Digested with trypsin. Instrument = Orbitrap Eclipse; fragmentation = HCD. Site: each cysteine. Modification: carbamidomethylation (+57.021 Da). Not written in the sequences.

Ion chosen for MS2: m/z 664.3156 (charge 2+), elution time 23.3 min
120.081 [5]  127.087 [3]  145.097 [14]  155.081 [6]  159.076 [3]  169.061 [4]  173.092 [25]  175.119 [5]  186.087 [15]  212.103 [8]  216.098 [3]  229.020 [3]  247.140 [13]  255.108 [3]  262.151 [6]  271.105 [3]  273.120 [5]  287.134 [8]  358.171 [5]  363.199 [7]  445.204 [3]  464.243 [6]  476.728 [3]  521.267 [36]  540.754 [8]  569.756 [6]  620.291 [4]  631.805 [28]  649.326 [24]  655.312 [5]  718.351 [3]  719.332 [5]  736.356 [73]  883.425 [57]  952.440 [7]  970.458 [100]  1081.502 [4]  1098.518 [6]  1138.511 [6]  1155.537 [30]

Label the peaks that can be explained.
  120.081 immonium F
  145.097 a2+
  155.081 b2-H2O+
  159.076 int. TG
  173.092 b2+
  175.119 y1+
  186.087 int. GQ
  212.103 b3-H2O+
  216.098 int. QS
  255.108 int. GQS-H2O
  262.151 y2+
  273.120 int. GQS
  287.134 int. TGQ
  358.171 b4+
  363.199 y3+
  445.204 b5+
  464.243 y4+
  476.728 y9-H2O++
  521.267 y5+
  540.754 y10-H2O++
  569.756 y11-NH3++
  649.326 y6+
  655.312 prec-H2O++
  718.351 y7-H2O+
  719.332 y7-NH3+
  736.356 y7+
  883.425 y8+
  952.440 y9-H2O+
  970.458 y9+
  1098.518 y10+
  1138.511 y11-NH3+
  1155.537 y11+

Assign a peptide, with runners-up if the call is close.
* ATGQSFSQGTTSR [99%]

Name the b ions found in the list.
b2, b4 and b5.

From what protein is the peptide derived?
Catenin delta-2 (CTNND2, Q9UQB3), residues 197 to 209.